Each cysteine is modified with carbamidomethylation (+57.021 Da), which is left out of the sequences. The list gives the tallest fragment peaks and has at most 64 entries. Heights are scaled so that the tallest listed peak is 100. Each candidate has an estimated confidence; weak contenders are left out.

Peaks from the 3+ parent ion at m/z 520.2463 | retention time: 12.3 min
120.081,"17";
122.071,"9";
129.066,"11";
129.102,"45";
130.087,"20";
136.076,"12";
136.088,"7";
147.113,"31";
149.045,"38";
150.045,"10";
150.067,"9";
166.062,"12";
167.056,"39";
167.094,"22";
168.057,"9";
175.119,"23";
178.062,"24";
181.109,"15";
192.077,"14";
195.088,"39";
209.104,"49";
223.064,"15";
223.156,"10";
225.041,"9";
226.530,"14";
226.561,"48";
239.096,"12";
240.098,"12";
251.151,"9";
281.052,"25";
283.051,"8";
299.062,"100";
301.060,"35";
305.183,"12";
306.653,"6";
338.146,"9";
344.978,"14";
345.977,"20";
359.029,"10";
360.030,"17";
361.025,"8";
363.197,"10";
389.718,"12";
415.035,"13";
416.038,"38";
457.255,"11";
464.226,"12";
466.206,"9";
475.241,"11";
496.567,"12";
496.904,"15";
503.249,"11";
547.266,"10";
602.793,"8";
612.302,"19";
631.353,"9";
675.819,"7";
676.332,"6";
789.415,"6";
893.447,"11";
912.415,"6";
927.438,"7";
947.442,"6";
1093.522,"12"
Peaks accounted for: imm F = 120.08 | y1-H2O+ = 129.10 | y1-NH3+ = 130.09 | y1+ = 147.11 | a2+ = 181.11 | b2+ = 209.10 | b3+ = 338.15 | y6++ = 389.72 | b4+ = 466.21 | y12+++ = 496.57 | y12+++ iso1 = 496.90 | y9++ = 547.27 | y5+ = 631.35 | y11++ = 675.82 | y7+ = 893.45 | y9+ = 1093.52
Peptide matches:
1. AHEQAEDFARQEK, 99%
Formula: C65H99N21O24
Calculated monoisotopic mass: 1557.7172 Da
Precursor error: -0.1 ppm
Matched intensity: 26%
Cleavages seen: 8 of 12
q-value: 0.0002
Order not shown by the fragments: A5-E6, A9-E12

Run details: The sample originates from Fomitopsis pinicola. Digestion protease: trypsin. Spectra were acquired on Orbitrap Exploris 480.